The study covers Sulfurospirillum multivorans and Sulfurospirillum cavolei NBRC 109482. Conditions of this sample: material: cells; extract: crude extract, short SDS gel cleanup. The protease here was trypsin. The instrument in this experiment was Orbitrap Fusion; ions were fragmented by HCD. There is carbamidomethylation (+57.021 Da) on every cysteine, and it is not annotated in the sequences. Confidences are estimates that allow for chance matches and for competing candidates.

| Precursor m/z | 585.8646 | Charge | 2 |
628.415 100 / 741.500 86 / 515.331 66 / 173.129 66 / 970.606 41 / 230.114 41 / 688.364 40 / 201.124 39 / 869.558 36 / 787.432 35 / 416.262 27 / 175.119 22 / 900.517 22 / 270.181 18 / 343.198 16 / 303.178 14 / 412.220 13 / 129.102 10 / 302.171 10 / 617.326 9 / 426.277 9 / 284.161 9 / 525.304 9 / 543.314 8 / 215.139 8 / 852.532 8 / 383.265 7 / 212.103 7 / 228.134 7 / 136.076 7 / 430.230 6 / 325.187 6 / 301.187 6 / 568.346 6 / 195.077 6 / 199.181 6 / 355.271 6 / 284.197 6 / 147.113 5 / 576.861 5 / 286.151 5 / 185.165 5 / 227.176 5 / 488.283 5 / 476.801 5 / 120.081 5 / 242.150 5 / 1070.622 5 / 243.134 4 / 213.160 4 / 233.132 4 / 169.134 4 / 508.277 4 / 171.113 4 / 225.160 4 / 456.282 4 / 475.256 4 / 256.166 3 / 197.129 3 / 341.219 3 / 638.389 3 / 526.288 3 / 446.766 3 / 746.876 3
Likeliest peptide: SLTQLIVIQR
Reliability: 0.99
PTMs: none | Chemical formula: C52H95N15O15 | Monoisotopic mass: 1169.7132 Da | Precursor mass error: +1.2 ppm | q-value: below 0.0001 | Stretches of unproven order: S1-L2
Explained peaks: a2 173.13 | y1 175.12 | internal IV-CO 185.17 | internal LT-H2O 197.13 | internal LI-CO 199.18 | b2 201.12 | internal TQ-H2O 212.10 | internal IV 213.16 | internal LT 215.14 | internal LI 227.18 | internal TQ 230.11 | internal QL 242.15 | b3-H2O 284.16 | y2-NH3 286.15 | b3 302.17 | y2 303.18 | internal LTQ-H2O 325.19 | internal VIQ 341.22 | internal LTQ 343.20 | b4-H2O 412.22 | y3 416.26 | b4 430.23 | internal LTQL 456.28 | y8-H2O²⁺ 476.80 | y4 515.33 | b5-H2O 525.30 | b5-NH3 526.29 | b5 543.31 | parent-H2O²⁺ 576.86 | y5 628.42 | b6-H2O 638.39 | y6 741.50 | y7-NH3 852.53 | y7 869.56 | y8 970.61